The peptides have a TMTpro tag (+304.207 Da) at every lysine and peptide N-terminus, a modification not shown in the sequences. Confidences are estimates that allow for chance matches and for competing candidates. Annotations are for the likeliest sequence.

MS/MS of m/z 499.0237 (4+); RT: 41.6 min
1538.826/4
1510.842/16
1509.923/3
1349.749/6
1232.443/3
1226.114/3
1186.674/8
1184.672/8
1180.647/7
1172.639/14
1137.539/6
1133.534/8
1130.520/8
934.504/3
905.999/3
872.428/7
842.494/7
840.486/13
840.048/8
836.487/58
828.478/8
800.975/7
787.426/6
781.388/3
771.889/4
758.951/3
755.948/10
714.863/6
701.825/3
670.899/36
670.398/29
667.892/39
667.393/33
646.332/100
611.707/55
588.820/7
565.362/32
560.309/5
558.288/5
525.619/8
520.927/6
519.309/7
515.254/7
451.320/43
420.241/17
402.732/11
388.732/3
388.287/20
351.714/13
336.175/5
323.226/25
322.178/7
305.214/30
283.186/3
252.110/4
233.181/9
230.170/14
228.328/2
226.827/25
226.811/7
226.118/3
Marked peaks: 451.320 [y1]; 565.362 [y2]; 283.186 [y2(2+)]; 351.714 [y3(2+)]; 787.426 [y11(2+)]; 420.241 [b1]; 519.309 [b2]; 402.732 [b4(2+)]; 560.309 [b7(2+)]; 588.820 [b8(2+)]; 646.332 [b9(2+)]; 714.863 [b10(2+)]; 771.889 [b11(2+)]; 934.504 [b5-NH3]; 226.118 [int. PAG]; 305.214 [whole tag]
Assignment: DVERFPAGDHNK
Probability: 99%
Modified residues: only the fixed ones | Monoisotopic mass: 1992.0674 Da | Backbone bonds with an ion: 8 of 11 | From protein: DUF1585 domain-containing protein (Bd2532, Q6MK78) | Position in protein: 246-257 | Neutral mass: 1992.066 Da

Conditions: Sample: Bdellovibrio bacteriovorus HD100. The sample: strain: HD100 and K-12 MG1655; material: cell pellet; genotype: wild type; medium: Ca/HEPES buffer. The protein sample was treated with trypsin for digestion. The mass spectrometer was Orbitrap Fusion Lumos.